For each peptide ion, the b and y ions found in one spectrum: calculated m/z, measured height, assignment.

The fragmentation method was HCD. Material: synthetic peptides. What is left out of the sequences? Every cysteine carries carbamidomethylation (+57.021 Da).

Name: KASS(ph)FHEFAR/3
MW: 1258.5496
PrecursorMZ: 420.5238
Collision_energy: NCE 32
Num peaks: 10
175.119 28 y1
200.139 2 b2
246.156 8 y2
330.167 56 y5^2
393.224 52 y3
403.701 21 y6^2
434.173 1 b7^2
522.267 100 y4
659.326 35 y5
806.394 29 y6

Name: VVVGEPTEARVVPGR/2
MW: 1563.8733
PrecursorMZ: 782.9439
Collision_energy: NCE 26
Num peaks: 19
175.119 17 y1
199.144 12 b2
298.213 6 b3
329.193 34 y3
377.738 11 y7^2
428.262 7 y4
484.277 6 b5
527.330 8 y5
541.309 100 y10^2
634.341 5 y12^2
683.875 11 y13^2
754.468 20 y7
811.420 10 b8
1038.558 8 b10
1081.611 13 y10
1137.626 5 b11
1236.695 34 b12
1267.675 7 y12
1390.769 10 b14

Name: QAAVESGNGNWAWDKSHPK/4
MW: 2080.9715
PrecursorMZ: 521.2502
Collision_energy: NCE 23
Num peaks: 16
200.103 10 b2
244.166 14 y2
271.140 10 b3
370.208 33 b4
449.233 14 y7^2
480.565 14 y12^3
484.751 19 y8^2
499.251 38 b5
528.583 24 y14^3
577.791 38 y9^2
634.812 24 y10^2
643.305 10 b7
663.323 100 y11^2
720.344 62 y12^2
748.855 33 y13^2
792.371 33 y14^2

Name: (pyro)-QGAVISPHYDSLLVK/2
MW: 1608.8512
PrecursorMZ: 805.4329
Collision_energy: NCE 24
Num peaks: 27
147.113 28 y1
246.181 28 y2
339.166 75 b4
359.265 9 y3
452.250 42 b5
487.769 15 y8^2
536.295 37 y9^2
539.282 40 b6
559.381 14 y5
579.811 46 y10^2
626.304 4 b12^2
636.353 46 y11^2
674.408 5 y6
682.846 7 b13^2
685.888 8 y12^2
773.394 7 b8
837.472 12 y7
936.457 4 b9
974.531 12 y8
1051.484 14 b10
1071.583 100 y9
1138.516 6 b11
1158.615 94 y10
1251.600 20 b12
1271.699 16 y11
1364.684 32 b13
1463.753 23 b14

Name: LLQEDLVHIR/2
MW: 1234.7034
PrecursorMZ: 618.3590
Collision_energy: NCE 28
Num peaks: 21
175.119 22 y1
227.175 47 b2
288.203 24 y2
319.211 1 y5^2
355.234 25 b3
376.724 1 y6^2
425.262 65 y3
484.277 7 b4
505.275 100 y8^2
524.330 37 y4
561.817 72 y9^2
599.304 10 b5
637.414 34 y5
712.388 6 b6
752.441 50 y6
811.456 4 b7
881.484 85 y7
948.515 7 b8
1009.543 99 y8
1061.599 4 b9
1122.627 6 y9

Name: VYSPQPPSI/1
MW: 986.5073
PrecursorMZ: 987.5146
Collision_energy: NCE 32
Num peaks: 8
219.134 1 y2
263.139 2 b2
316.187 11 y3
350.171 2 b3
413.239 100 y4
575.282 1 b5
638.351 5 y6
725.383 2 y7

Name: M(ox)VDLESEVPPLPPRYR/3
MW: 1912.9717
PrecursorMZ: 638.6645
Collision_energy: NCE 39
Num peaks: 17
175.119 37 y1
247.111 19 b2
344.698 17 y5^2
362.138 33 b3
401.240 5 y6^2
449.767 24 y7^2
498.293 100 y8^2
547.827 16 y9^2
591.336 6 y4
612.348 6 y10^2
655.864 18 y11^2
688.389 25 y5
720.386 8 y12^2
776.928 18 y13^2
834.441 17 y14^2
898.526 22 y7
995.578 36 y8

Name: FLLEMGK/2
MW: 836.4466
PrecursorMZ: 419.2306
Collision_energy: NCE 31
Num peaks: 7
147.113 15 y1
204.134 60 y2
261.160 25 b2
335.175 100 y3
464.217 32 y4
577.301 96 y5
690.385 27 y6